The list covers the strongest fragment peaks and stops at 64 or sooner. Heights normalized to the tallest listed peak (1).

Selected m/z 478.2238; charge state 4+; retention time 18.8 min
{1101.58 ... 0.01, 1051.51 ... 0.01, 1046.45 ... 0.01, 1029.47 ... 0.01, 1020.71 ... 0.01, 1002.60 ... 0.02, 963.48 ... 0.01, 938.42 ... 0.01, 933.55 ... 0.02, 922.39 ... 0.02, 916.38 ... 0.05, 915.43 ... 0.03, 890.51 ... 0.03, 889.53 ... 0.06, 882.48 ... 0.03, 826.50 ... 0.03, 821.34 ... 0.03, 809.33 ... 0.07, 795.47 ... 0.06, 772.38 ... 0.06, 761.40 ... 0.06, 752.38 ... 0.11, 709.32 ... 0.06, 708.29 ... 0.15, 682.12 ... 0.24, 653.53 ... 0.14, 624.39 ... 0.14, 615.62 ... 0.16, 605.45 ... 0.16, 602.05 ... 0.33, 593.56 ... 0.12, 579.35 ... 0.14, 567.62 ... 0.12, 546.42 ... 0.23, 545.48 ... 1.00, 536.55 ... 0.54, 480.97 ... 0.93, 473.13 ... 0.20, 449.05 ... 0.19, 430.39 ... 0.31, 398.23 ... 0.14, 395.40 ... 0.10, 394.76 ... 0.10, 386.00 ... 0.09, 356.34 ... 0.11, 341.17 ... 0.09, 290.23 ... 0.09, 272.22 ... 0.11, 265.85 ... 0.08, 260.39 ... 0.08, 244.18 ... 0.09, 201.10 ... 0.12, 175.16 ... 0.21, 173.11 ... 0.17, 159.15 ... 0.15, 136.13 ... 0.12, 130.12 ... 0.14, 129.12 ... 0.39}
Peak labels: 545.48 y9^2, 480.97 y8^2, 536.55 y9-H2O^2, 602.05 y10^2, 430.39 y7^2, 682.12 y12^2, 175.16 y1, 449.05 b4, 605.45 b6, 708.29 b7, 579.35 b16^3, 653.53 y11^2, 394.76 y6^2, 265.85 y4^2, 709.32 b7 iso1, 821.34 b8, 1051.51 b10
First choice: M(ox)EDGVGCLETAEEAKRR
How sure: 0.99
Chemical formula: C75H128N24O30S2 | Monoisotopic mass: 1908.8670 Da | Precursor error: -0.5 ppm | Explained intensity: 56% | Bond coverage: 10 of 16 | Source protein: Myosin-9 (Myh9, Q8VDD5) | Protein's organism: Mus musculus

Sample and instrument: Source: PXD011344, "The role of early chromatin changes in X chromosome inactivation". The origin of the sample is Mus musculus. Digestion was done with trypsin. The peptide ions were fragmented by HCD; the mass spectrometer was Orbitrap Fusion. Fragment tolerance: 0.5 m/z.